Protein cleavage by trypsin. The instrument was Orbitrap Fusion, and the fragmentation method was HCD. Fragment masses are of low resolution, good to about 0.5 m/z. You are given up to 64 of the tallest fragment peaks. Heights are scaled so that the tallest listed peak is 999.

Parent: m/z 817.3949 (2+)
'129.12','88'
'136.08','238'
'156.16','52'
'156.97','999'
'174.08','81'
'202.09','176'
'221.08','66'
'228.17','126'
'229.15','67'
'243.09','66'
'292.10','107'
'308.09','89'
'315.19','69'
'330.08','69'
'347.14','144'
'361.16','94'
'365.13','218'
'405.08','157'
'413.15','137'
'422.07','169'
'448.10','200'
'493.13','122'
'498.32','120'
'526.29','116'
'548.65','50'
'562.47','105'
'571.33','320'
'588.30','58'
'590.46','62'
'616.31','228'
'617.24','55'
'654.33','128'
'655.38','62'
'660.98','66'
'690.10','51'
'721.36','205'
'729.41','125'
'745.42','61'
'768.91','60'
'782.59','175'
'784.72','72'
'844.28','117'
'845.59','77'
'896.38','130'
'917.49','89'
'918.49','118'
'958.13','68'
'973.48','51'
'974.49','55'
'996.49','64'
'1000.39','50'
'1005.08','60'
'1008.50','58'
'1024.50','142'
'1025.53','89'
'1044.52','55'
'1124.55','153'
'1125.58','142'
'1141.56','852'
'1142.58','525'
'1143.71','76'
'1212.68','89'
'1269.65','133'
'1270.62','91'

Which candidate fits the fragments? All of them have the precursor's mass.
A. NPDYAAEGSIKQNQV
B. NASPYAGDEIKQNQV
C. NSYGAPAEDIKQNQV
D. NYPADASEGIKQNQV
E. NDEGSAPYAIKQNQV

Answer: C, NSYGAPAEDIKQNQV. A count of matched b and y ions gives 3 for A, 4 for B, 15 for C, 2 for D and 2 for E.

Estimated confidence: 99%
Matched peaks:
m/z 136.08: immonium Y
m/z 174.08: a2
m/z 202.09: b2
m/z 228.17: y2-H2O
m/z 347.14: b3-H2O
m/z 365.13: b3
m/z 405.08: b4-NH3
m/z 422.07: b4
m/z 493.13: b5
m/z 562.47: y10-H2O²⁺
m/z 571.33: y10²⁺
m/z 616.31: y5
m/z 617.24: y5+i
m/z 729.41: y6
m/z 973.48: y8
m/z 1000.39: b10-H2O
m/z 1044.52: y9
m/z 1124.55: y10-NH3
m/z 1141.56: y10
m/z 1142.58: y10+i
m/z 1212.68: y11
m/z 1269.65: y12
m/z 1270.62: y12+i